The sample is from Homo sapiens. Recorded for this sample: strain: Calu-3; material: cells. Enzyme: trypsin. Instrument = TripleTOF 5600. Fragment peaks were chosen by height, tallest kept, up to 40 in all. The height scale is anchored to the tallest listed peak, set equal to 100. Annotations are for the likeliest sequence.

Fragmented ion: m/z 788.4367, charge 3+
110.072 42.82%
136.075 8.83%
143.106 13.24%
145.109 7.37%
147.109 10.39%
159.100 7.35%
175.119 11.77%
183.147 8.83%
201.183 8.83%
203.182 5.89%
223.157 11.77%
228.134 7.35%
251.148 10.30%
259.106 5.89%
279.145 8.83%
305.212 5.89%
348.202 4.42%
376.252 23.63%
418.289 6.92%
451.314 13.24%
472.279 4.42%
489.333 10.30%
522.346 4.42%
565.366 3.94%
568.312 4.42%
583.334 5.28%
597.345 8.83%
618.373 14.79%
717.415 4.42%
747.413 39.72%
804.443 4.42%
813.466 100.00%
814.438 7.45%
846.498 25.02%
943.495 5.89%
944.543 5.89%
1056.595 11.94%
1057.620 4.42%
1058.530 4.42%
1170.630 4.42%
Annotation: y1+ = 175.119, y4+ = 472.279, y7+ = 813.466, y10+ = 1170.630, b1+ = 376.252, b2+ = 489.333, b3+ = 618.373, b4+ = 747.413, b5+ = 846.498, b8++ = 597.345, y4-NH3++ = 228.134, int IH-CO = 223.157, int IH = 251.148, int PIH = 348.202, imm. H = 110.072, whole tag = 305.212
Call: (itraq8)-ALEEVPIHIEDPPFPSLR
Confidence: very strong, 99%
Other possibilities: nothing close
Monoisotopic mass: 2362.2840 Da; Error: +1.8 ppm; Intensity explained: 65%; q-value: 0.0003; Source protein: F-actin-uncapping protein LRRC16A (CARMIL1, Q5VZK9); Protein's organism: Homo sapiens; Observed mass: 2362.288 Da; Residues the ladder does not order: P6-H8, I9-D11, P12-F14, P15-L17